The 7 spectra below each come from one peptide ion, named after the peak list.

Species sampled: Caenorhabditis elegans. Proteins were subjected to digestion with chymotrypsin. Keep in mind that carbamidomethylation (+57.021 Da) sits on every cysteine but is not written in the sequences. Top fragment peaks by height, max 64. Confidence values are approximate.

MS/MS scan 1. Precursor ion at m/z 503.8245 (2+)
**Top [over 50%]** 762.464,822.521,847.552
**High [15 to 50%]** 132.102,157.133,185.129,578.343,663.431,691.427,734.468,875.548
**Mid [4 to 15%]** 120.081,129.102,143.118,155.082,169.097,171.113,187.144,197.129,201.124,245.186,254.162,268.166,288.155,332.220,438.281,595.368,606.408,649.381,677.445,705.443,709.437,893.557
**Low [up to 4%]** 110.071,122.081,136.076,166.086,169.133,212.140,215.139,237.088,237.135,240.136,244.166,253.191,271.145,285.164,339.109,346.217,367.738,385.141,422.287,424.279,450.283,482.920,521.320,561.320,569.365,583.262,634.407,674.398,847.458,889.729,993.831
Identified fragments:
132.102 → y1
143.118 → internal VA-CO
157.133 → a2
169.097 → internal AP
169.133 → internal PV-CO
171.113 → internal VA
185.129 → b2
197.129 → internal PV
245.186 → y2
254.162 → internal PR
268.166 → internal PVA
438.281 → b4
450.283 → internal PRPV
521.320 → internal PRPVA
569.365 → y6
578.343 → internal PRPVAG
606.408 → a6
634.407 → b6
677.445 → a7
705.443 → b7
734.468 → a8
762.464 → b8
822.521 → y8
847.552 → a9
875.548 → b9
893.557 → y9
Sequence: IAPRPVAGLL [99%]
Calculated mass: 1005.6335 Da; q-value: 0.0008; Organism: Caenorhabditis elegans

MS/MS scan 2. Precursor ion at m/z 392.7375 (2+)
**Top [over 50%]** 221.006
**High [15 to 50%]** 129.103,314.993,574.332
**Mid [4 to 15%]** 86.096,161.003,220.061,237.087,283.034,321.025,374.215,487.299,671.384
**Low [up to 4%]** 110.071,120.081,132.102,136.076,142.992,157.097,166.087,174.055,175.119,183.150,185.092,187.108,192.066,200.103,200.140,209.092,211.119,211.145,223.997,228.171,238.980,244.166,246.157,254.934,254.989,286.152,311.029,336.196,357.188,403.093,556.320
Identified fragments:
86.096 → immonium L/I
175.119 → y1
183.150 → a2
211.145 → b2
286.152 → y2-NH3
336.196 → y6²⁺
357.188 → y3-NH3
374.215 → y3
487.299 → y4
556.320 → y5-H2O
574.332 → y5
671.384 → y6
Sequence: LPSIAQR [99%]
Calculated mass: 783.4603 Da; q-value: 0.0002

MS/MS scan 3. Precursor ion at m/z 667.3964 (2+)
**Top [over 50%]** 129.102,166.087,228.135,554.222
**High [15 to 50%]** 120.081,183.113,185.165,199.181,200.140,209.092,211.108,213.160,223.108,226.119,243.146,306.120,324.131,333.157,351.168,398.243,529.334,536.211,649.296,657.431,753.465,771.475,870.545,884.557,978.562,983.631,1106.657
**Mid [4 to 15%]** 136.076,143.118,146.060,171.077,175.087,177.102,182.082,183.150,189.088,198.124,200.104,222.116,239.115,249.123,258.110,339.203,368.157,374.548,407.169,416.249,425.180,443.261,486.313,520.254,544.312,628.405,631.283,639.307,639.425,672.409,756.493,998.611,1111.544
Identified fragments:
120.081 → immonium F
166.087 → y1
200.140 → a2
211.108 → b2-NH3
223.108 → y2
228.135 → b2
333.157 → y3-H2O
339.203 → b3-NH3
351.168 → y3
398.243 → internal IVQG
416.249 → internal STKV
443.261 → b4
544.312 → b5
672.409 → b6
753.465 → b7-H2O
771.475 → b7
884.557 → b8
978.562 → y9
983.631 → b9
1106.657 → y10
Sequence: INKSTKVIVQGF [99%]
Calculated mass: 1332.7765 Da; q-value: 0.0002; Organism: Caenorhabditis elegans

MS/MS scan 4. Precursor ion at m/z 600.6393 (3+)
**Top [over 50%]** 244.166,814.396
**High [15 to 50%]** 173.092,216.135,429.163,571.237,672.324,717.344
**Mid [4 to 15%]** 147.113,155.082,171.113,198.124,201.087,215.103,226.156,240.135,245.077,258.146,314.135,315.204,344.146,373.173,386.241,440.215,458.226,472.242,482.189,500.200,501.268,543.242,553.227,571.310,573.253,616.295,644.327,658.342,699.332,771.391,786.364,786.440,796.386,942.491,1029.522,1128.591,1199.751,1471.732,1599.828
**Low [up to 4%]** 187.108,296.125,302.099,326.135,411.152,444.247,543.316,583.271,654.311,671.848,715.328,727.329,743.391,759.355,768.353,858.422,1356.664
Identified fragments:
147.113 → y1
173.092 → a2
187.108 → internal VS
198.124 → internal SK-H2O
201.087 → b2
215.103 → internal DV
216.135 → internal SK
226.156 → y2-H2O
240.135 → internal AAP
244.166 → y2
245.077 → internal ED
258.146 → internal EK
296.125 → internal PTD-H2O
302.099 → internal DDA
314.135 → internal PTD
315.204 → y3
326.135 → internal EDV-H2O
344.146 → internal EDV
373.173 → internal KED
386.241 → y4
429.163 → internal PTDD
440.215 → b4-H2O
458.226 → b4
472.242 → internal KEDV
500.200 → internal PTDDA
501.268 → y5
571.237 → internal PTDDAA
573.253 → b5
616.295 → y6
644.327 → a6
654.311 → b6-H2O
671.848 → y13²⁺
672.324 → b6
699.332 → y7-H2O
717.344 → y7
743.391 → a7
771.391 → b7
796.386 → y8-H2O
814.396 → y8
858.422 → b8
942.491 → y9
1029.522 → y10
1128.591 → y11
1471.732 → y14
1599.828 → y15
Sequence: AEKEDVVSKPTDDAAPK [99%]
Calculated mass: 1798.8949 Da; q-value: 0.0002; Organism: Caenorhabditis elegans

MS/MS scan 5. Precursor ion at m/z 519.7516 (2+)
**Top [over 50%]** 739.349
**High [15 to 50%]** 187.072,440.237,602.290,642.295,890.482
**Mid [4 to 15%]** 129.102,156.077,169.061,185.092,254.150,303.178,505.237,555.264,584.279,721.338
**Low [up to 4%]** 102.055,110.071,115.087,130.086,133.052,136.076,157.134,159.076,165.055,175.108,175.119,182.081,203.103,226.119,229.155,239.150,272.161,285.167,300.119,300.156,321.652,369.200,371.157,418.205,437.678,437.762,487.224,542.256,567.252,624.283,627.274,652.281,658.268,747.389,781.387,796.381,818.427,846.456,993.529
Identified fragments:
102.055 → a1
110.071 → immonium H
156.077 → y1
159.076 → a2
169.061 → b2-H2O
185.092 → internal PS
187.072 → b2
272.161 → a3
285.167 → internal AGR
300.119 → internal PSD
300.156 → b3
321.652 → y6²⁺
369.200 → y3
371.157 → internal PSDA
418.205 → y8-NH3²⁺
440.237 → y4
555.264 → y5
584.279 → internal PSDAGR
624.283 → y6-H2O
642.295 → y6
721.338 → y7-H2O
739.349 → y7
Sequence: EGIPSDAGRH [99%]
Calculated mass: 1037.4890 Da; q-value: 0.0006; Organism: Caenorhabditis elegans

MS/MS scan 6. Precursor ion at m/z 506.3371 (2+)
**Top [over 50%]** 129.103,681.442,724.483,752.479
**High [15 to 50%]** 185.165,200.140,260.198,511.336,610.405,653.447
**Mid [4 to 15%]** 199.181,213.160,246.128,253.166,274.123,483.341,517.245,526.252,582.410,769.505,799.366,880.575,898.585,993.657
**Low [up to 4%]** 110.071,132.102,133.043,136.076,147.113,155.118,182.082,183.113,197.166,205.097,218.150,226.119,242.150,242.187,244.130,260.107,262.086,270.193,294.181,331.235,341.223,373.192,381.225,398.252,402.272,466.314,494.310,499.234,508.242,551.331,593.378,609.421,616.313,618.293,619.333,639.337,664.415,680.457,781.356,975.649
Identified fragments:
132.102 → y1
242.150 → internal GAI
242.187 → y2-H2O
253.166 → b2-NH3
260.198 → y2
270.193 → b2
331.235 → y3
341.223 → b7²⁺
381.225 → b4-NH3
398.252 → b4
402.272 → y4
483.341 → a5
494.310 → b5-NH3
511.336 → b5
582.410 → a6
593.378 → b6-NH3
610.405 → b6
653.447 → a7
664.415 → b7-NH3
681.442 → b7
724.483 → a8
752.479 → b8
880.575 → b9
898.585 → y9
Sequence: IRGAIVAAKL [99%]
Calculated mass: 1010.6600 Da; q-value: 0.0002; Organism: Caenorhabditis elegans

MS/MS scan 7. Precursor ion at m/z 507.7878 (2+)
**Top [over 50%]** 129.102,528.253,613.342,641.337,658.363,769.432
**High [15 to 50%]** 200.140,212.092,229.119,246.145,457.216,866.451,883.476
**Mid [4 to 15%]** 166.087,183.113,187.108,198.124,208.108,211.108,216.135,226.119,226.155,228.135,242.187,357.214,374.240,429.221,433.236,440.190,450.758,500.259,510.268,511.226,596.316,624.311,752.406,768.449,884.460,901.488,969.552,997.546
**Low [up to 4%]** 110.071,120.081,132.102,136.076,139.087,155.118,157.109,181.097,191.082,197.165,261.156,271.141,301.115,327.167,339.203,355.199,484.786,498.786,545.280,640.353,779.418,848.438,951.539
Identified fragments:
132.102 → y1
228.135 → y2-H2O
229.119 → y2-NH3
242.187 → internal LK
246.145 → y2
301.115 → internal GNE
357.214 → y3-NH3
374.240 → y3
429.221 → a4
433.236 → b8-H2O²⁺
440.190 → b4-NH3
457.216 → b4
498.786 → precursor-H2O²⁺
500.259 → a5
511.226 → b5-NH3
528.253 → b5
613.342 → a6
624.311 → b6-NH3
641.337 → b6
752.406 → b7-NH3
769.432 → b7
866.451 → b8-NH3
883.476 → b8
Sequence: RGNEALKNL [99%]
Calculated mass: 1013.5618 Da; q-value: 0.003; Organism: Caenorhabditis elegans